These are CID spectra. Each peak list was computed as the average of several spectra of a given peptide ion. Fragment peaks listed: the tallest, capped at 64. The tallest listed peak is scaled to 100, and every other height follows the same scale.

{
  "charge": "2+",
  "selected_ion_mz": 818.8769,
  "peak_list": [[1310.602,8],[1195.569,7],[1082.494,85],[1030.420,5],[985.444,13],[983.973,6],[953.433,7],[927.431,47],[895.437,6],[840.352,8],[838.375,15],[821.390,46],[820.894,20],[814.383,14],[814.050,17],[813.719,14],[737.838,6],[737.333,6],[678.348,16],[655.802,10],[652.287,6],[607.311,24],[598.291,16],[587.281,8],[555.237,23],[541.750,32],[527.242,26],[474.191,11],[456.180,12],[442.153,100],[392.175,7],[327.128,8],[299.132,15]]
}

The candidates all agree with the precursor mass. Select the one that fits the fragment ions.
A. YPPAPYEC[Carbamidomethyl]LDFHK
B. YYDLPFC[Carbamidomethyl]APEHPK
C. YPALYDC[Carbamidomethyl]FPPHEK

YYDLPFC[Carbamidomethyl]APEHPK, labeled B.

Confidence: 99%
Interpreted peaks: 607.311 y5, 678.348 y6 +A, 838.375 y7 +C[Carbamidomethyl], 985.444 y8 +F, 1082.494 y9 +P, 541.750 y9^2, 1195.569 y10 +L, 598.291 y10^2, 1310.602 y11 +D, 655.802 y11^2, 737.333 y12^2 +Y, 327.128 b2 +YY, 442.153 b3 +D, 555.237 b4 +L, 652.287 b5 +P, 1030.420 b8 +FC[Carbamidomethyl]A, 299.132 a2, 527.242 a4, 392.175 YDL internal, 737.838 y12^2 M+1